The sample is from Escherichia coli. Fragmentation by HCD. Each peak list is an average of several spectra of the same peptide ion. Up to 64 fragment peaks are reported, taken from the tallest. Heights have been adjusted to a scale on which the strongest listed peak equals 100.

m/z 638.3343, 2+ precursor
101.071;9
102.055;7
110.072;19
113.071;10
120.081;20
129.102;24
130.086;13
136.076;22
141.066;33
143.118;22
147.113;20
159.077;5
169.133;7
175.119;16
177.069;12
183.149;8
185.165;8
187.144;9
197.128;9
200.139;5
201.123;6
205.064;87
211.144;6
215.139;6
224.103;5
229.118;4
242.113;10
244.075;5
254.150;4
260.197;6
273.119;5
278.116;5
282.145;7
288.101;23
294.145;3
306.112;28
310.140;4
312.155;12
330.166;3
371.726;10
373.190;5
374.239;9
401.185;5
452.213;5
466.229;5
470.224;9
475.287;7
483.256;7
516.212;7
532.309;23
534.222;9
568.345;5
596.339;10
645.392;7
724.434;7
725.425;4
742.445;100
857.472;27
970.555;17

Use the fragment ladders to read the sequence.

The precursor ion at m/z 638.3343 carries charge 2+, so its neutral mass is 1274.654 Da.

From the C-terminus, the y series, with water plus one proton (19.018) as its origin:
y1 147.113: +128.095 = K
y2 260.197: +113.084 = L/I
y3 374.239: +114.042 = N
y4 475.287: +101.048 = T
y5 532.309: +57.022 = G
y6 645.392: +113.083 = L/I
y7 742.445: +97.053 = P
y8 857.472: +115.027 = D
y9 970.555: +113.083 = L/I
Interval from the last y ion to the full peptide (MH+): 305.11 = a stretch that the mass alone does not identify

In the b series, reading runs from the N-terminus and begins at a proton (1.007):
b2 205.064: +204.057 = a gap consistent with C + T, or G + M(+15.99)
b3 306.112: +101.048 = T
b5 534.222: +228.110 = a gap consistent with D + L/I, or E + V, or M + P

The steps fix {204.057}TLDPLGTNLK, where a mass stands for residues that they leave open. Any L could be I.

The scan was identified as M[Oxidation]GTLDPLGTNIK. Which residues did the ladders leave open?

- M[Oxidation]G: calculated 204.057, observed 204.057
Its calculated mass is 1274.654 Da, and the precursor gives 1274.654.

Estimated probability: 99%
What each peak is: 742.445 y7, 205.064 b2, 141.066 b2-CH4SO, 306.112 b3, 857.472 y8, 129.102 y1-H2O, 288.101 b3-H2O, 532.309 y5, 147.113 y1, 970.555 y9, 130.086 y1-NH3, 312.155 internal TLD-H2O, 177.069 a2, 242.113 b3-CH4SO, 596.339 internal PLGTNI, 371.726 y7^2+, 374.239 y3, 187.144 internal TL-CO, 197.128 internal TL-H2O, 534.222 b5, 470.224 b5-CH4SO, 183.149 internal PL-CO, 516.212 b5-H2O, 483.256 internal PLGTN, 645.392 y6, 724.434 y7-H2O, 475.287 y4, 215.139 internal TL, 260.197 y2, 211.144 internal PL, 201.123 internal LD-CO, 159.077 internal GT, 278.116 a3, 273.119 internal GTN, 401.185 b4-H2O, 229.118 internal LD, 725.425 y7-NH3, 330.166 internal TLD